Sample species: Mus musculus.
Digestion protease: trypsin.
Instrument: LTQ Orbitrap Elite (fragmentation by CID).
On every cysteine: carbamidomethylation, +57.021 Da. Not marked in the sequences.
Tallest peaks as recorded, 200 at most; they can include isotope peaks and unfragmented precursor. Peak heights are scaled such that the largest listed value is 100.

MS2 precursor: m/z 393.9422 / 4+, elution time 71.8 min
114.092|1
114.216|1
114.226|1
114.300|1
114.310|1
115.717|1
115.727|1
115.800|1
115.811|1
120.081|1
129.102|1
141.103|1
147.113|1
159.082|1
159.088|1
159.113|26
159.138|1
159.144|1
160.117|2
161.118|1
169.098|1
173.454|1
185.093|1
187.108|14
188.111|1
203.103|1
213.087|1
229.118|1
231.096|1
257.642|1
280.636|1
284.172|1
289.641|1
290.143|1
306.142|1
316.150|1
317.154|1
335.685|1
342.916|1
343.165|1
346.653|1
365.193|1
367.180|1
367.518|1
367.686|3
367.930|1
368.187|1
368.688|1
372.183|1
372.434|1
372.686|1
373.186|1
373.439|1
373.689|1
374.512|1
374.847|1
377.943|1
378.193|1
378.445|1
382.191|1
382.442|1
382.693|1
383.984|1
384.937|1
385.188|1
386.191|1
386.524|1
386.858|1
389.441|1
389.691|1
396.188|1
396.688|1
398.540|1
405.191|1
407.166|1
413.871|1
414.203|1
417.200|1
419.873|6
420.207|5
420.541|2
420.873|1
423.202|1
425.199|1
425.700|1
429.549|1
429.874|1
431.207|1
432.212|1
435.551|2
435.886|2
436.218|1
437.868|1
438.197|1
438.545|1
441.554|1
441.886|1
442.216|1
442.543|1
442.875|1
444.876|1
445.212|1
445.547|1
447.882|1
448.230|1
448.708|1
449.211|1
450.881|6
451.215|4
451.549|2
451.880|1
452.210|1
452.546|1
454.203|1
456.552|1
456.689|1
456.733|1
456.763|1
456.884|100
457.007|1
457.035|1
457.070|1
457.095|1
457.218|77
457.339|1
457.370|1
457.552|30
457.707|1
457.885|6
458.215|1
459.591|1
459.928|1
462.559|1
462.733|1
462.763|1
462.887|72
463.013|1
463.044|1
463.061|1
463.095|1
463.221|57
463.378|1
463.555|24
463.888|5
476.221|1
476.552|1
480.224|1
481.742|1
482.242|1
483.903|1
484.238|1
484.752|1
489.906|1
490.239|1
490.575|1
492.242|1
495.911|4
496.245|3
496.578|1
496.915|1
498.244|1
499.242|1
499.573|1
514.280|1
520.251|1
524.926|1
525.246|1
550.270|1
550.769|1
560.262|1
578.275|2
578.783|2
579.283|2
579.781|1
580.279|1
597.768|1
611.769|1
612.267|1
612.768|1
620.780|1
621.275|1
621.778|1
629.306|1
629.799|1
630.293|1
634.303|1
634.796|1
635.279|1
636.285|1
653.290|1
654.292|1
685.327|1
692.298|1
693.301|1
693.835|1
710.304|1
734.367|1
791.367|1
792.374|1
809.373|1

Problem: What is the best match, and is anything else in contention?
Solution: SVETGHLDGVFM(ox)HK [very high]

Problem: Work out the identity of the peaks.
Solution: [(147.113, "y1"), (284.172, "y2"), (431.207, "y3"), (578.275, "y4"), (289.641, "y4++"), (734.367, "y6"), (367.686, "y6++"), (425.199, "y7++"), (481.742, "y8++"), (550.270, "y9++"), (367.180, "y9+++"), (386.191, "y10+++"), (629.306, "y11++"), (419.873, "y11+++"), (462.887, "y12+++"), (495.911, "y13+++"), (372.183, "y13++++"), (187.108, "b2"), (316.150, "b3"), (417.200, "b4"), (306.142, "b6++"), (448.708, "b9++"), (498.244, "b10++"), (476.221, "b13+++"), (129.102, "y1-H2O"), (514.280, "y4-CH4SO"), (560.262, "y4-H2O"), (257.642, "y4-CH4SO++"), (335.685, "y6-CH4SO++"), (169.098, "b2-H2O"), (159.113, "a2"), (377.943, "p-CH4SO++++"), (389.441, "p-H2O++++"), (203.103, "int(ET-CO)"), (213.087, "int(ET-H2O)"), (229.118, "int(VE)"), (231.096, "int(ET)"), (423.202, "int(GHLD)"), (120.081, "imm. F"), (160.117, "a2 13C"), (161.118, "a2 13C2"), (188.111, "b2 13C"), (290.143, "y4++ 13C"), (317.154, "b3 13C"), (367.518, "y9+++ 13C"), (368.187, "y6++ 13C"), (368.688, "y6++ 13C2"), (372.434, "y13++++ 13C"), (372.686, "y13++++ 13C2"), (378.193, "p-CH4SO++++ 13C"), (378.445, "p-CH4SO++++ 13C2"), (386.524, "y10+++ 13C"), (386.858, "y10+++ 13C2"), (389.691, "p-H2O++++ 13C"), (420.207, "y11+++ 13C"), (420.541, "y11+++ 13C2"), (420.873, "y11+++ 13C3"), (425.700, "y7++ 13C"), (432.212, "y3 13C"), (449.211, "b9++ 13C"), (476.552, "b13+++ 13C"), (482.242, "y8++ 13C"), (496.245, "y13+++ 13C"), (496.578, "y13+++ 13C2"), (496.915, "y13+++ 13C3"), (550.769, "y9++ 13C"), (579.283, "y4 13C")]